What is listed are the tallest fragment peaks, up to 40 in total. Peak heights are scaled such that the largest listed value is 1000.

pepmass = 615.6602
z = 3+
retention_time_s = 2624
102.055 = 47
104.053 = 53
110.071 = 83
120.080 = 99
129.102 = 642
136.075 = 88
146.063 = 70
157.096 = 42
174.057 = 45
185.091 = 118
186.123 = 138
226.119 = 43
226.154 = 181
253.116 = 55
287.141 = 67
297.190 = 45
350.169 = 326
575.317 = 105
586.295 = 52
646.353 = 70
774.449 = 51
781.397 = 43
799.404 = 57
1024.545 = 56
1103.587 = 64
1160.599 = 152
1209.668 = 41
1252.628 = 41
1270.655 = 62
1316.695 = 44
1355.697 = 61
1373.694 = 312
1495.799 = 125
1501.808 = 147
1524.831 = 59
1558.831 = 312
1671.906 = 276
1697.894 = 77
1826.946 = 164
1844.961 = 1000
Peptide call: [Acetyl]-MLGKGGVGGGGGTKAPKPSF 0.99
Modified residues: acetylation on the N-terminus
Chemical formula: C81H133N23O24S
Intensity explained: 88%
Bond coverage: 14 of 19
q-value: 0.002
From protein: Myotubularin-related protein 12 (Mtmr12, Q80TA6)
Protein positions: 1-20
Neutral mass: 1843.959 Da
Identified fragments:
ion	m/z
y2	253.116
y3	350.169
y5	575.317
y6	646.353
y7	774.449
y12	1103.587
y13	1160.599
y15	1316.695
y16	1373.694
y17	1501.808
y18	1558.831
y19	1671.906
b1	174.057
b2	287.141
b6	586.295
b9	799.404
b15	1270.655
b17	1495.799
y16-H2O	1355.697
b9-H2O	781.397
b15-H2O	1252.628
a1	146.063
prec	1844.961
internal GV-CO	129.102
internal GV	157.096
internal PS	185.091
internal GK	186.123
internal PK	226.154
internal KAP	297.190
imm M	104.053
imm F	120.080

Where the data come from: The sample is from Mus musculus. Data were acquired on peptides that had not been treated with a protease. Recorded on Q Exactive.